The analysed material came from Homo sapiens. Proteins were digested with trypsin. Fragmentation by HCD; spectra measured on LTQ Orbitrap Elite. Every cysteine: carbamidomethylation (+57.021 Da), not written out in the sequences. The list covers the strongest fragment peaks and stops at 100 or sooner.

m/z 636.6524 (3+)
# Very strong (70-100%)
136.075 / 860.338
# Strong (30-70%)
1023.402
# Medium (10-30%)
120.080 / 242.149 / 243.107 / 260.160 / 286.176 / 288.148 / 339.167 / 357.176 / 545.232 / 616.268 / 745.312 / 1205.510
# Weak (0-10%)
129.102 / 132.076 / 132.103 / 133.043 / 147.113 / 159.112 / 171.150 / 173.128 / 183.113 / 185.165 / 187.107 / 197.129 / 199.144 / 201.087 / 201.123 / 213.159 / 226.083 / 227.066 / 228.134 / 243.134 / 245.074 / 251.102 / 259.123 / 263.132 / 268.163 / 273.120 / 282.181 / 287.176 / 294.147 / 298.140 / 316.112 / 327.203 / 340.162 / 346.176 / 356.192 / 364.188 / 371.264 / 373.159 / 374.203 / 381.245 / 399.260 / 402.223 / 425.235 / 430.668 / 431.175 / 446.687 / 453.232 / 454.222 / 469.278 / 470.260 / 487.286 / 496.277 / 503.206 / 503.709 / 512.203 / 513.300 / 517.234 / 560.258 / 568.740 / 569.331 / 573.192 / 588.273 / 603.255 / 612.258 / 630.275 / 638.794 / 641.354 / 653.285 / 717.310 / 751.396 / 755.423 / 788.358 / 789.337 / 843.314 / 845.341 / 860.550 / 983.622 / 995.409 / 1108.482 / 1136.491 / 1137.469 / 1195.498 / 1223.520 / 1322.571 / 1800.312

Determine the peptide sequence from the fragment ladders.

The precursor at m/z 636.6524 with charge 3+ has a neutral mass of 1906.935 Da.

y ladder from the C-terminus, baseline water + proton = 19.018:
y1 132.103: +113.085 = L/I
y2 260.160: +128.057 = Q
y3 374.203: +114.043 = N
y4 487.286: +113.083 = L/I
Going from the last y ion to the whole peptide (MH+): 1420.66 = a gap, not read here

For the b series, read from the N-terminus and start from a proton (1.007):
b2 288.148: +287.141 = a gap that fits M + R, or T + W (order open)
b4 545.232: +257.084 = a gap that fits C(+57.02) + P, or E + Q (order open)
b5 616.268: +71.036 = A
b6 745.312: +129.044 = E
b7 860.338: +115.026 = D
b8 1023.402: +163.064 = Y
b9 1136.491: +113.089 = L/I
b10 1223.520: +87.029 = S

Between the cleavages of b 1223.520 and y 487.286, by the precursor mass: 198.14 = a mass that would fit V + V

These steps get as far as <gap 287.141><gap 257.084>AEDYLS<gap 198.14>LNQL, leaving the gaps open. I and L are not distinguished.

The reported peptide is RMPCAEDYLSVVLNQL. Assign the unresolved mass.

RM weighs 287.142, for the gap of 287.141.
PC(cam) weighs 257.083, for the gap of 257.084.
VV weighs 198.137, for the gap of 198.14.
The whole peptide comes to 1906.928 Da, against 1906.935 measured.

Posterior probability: 99%
Labelled peaks:
- 860.338: b7
- 136.075: Y immonium
- 1023.402: b8
- 616.268: b5
- 545.232: b4
- 1205.510: b10-18
- 286.176: int SVV
- 243.107: int NQ
- 745.312: b6
- 288.148: b2
- 242.149: y2-18
- 357.176: y3-17
- 260.160: y2
- 187.107: int SV
- 356.192: y3-18
- 132.103: y1
- 159.112: int SV-28
- 243.134: y2-17
- 185.165: int VL-28
- 603.255: b10-18^2
- 228.134: int LN
- 512.203: b8^2
- 612.258: b10^2
- 1223.520: b10
- 374.203: y3
- 327.203: int VLN
- 227.066: int ED-18
- 213.159: int VL
- 1136.491: b9
- 995.409: a8
- 588.273: a5
- 201.087: int AE
- 399.260: int LSVV
- 171.150: int VV-28
- 199.144: int VV
- 245.074: int ED
- 470.260: y4-17
- 430.668: b7^2
- 487.286: y4
- 517.234: a4
- 183.113: int LS-18
- 373.159: b6^2
- 653.285: b11-17^2
- 843.314: b7-17
- 568.740: b9^2
- 273.120: b4^2
- 755.423: y7-17
- 173.128: int LS-28
- 316.112: int AED
- 201.123: int LS
- 469.278: y4-18
- 346.176: int YLS-18
- 268.163: int SVV-18
- 569.331: y5-17
- 133.043: C(cam) immonium
- 364.188: int YLS